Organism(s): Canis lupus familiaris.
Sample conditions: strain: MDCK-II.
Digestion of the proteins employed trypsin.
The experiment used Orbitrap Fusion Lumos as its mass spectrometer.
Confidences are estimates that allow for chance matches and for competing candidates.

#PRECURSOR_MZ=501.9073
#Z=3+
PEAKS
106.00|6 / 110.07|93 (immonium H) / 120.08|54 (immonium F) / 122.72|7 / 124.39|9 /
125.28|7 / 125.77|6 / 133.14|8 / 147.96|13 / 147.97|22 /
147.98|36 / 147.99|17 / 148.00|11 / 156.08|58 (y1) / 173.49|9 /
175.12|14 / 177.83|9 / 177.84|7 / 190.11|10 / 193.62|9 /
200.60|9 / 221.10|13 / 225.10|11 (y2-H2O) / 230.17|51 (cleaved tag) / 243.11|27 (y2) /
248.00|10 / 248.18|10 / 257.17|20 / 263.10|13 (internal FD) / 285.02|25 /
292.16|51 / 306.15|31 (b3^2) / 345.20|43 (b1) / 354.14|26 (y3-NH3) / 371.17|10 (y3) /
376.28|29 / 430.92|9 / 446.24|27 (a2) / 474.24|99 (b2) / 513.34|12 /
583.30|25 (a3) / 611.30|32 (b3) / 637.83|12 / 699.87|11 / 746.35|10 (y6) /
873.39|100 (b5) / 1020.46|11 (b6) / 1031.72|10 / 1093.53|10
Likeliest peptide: (tmt)-DEHFDFIQSH [99%]
Monoisotopic mass: 1502.6993 Da
Precursor mass error: +0.5 ppm
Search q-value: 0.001
Neutral mass: 1502.700 Da
Peptide ends: one end was not made by the enzyme
Order taken from the database: none